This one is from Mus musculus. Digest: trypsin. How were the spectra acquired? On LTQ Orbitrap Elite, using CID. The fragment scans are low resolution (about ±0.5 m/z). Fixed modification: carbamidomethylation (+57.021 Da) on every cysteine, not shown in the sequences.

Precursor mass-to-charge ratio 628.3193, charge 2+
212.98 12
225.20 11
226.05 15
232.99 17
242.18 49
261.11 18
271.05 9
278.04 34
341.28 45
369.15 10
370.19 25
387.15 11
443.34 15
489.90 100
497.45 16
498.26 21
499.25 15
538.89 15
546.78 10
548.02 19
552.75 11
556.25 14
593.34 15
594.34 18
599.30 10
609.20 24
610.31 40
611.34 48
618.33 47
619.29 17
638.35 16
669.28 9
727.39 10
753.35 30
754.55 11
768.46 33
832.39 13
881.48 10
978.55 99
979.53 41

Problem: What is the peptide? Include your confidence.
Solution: YNPKDSQLYK (confident)

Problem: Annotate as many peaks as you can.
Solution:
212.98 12 none
225.20 11 none
226.05 15 none
232.99 17 none
242.18 49 none
261.11 18 b2-NH3
271.05 9 none
278.04 34 b2
341.28 45 none
369.15 10 none
370.19 25 none
387.15 11 none
443.34 15 none
489.90 100 y8^2
497.45 16 none
498.26 21 none
499.25 15 none
538.89 15 none
546.78 10 none
548.02 19 none
552.75 11 none
556.25 14 none
593.34 15 none
594.34 18 none
599.30 10 none
609.20 24 none
610.31 40 none
611.34 48 none
618.33 47 b5
619.29 17 none
638.35 16 y5
669.28 9 none
727.39 10 none
753.35 30 y6
754.55 11 none
768.46 33 none
832.39 13 none
881.48 10 y7
978.55 99 y8
979.53 41 y8+i

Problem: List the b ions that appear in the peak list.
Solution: b2 and b5.

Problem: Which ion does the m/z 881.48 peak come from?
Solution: The ion observed at m/z 881.48 is y7. It represents the last 7 residues (KDSQLYK), charge 1+.